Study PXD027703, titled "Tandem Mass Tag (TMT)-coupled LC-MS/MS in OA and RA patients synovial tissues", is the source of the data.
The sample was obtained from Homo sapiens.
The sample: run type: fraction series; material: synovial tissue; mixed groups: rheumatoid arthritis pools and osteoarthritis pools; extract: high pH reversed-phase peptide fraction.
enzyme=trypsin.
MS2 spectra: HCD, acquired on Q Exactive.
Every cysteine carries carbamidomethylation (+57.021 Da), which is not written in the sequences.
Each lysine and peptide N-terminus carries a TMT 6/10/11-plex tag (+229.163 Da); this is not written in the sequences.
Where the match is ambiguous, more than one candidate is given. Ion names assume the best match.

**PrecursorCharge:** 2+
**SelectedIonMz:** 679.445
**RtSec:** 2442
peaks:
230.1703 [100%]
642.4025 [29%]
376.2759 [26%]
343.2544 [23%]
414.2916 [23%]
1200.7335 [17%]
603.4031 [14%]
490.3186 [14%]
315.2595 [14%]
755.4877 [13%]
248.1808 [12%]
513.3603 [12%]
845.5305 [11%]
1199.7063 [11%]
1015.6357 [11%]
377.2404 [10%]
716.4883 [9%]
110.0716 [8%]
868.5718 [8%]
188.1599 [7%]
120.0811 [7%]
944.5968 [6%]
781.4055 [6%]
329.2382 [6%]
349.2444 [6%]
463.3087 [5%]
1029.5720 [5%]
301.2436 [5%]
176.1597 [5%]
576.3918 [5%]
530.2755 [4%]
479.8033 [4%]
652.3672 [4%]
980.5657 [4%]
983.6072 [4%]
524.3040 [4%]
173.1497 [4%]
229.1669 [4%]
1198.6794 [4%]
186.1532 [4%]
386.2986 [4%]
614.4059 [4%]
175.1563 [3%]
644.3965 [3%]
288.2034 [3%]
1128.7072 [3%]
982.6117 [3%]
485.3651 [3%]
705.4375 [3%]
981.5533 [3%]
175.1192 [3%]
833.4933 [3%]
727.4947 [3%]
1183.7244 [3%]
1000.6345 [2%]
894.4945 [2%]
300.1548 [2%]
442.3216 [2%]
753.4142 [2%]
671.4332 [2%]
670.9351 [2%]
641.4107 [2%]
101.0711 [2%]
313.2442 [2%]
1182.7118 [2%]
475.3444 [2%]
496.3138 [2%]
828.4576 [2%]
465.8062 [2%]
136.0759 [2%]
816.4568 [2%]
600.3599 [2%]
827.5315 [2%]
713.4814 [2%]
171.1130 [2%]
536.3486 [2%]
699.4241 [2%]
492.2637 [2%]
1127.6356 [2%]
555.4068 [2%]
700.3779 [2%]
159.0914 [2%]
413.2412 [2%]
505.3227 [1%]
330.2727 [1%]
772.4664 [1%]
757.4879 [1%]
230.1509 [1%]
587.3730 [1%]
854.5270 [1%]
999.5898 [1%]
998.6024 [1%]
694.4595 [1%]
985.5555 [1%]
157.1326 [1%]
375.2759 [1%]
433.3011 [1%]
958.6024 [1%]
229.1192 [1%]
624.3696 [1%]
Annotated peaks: y1 (376.2759); y2 (490.3186); y3 (603.4031); y4 (716.4883); y5 (845.5305); y6 (944.5968); y7 (1015.6357); b1 (343.2544); b2 (414.2916); b3 (513.3603); b4 (642.4025); b5 (755.4877); b6 (868.5718); b7 (982.6117); y7-NH3 (998.6024); a1 (315.2595); a2 (386.2986); a3 (485.3651); a4 (614.4059); a5 (727.4947); precursor-NH3++ (670.9351); int AVE (300.1548); int AVEI (413.2412); intact tag (230.1703); precursor-NH3++ 13C (671.4332)
Best hit: LAVEILNK [very strong]
Calculated monoisotopic mass: 1356.8746 Da | Share of listed intensity explained: 58% | Backbone bonds with an ion: 7 of 7 | Protein match: Interferon-induced, double-stranded RNA-activated protein kinase (EIF2AK2, P19525) | Observed mass: 1356.875 Da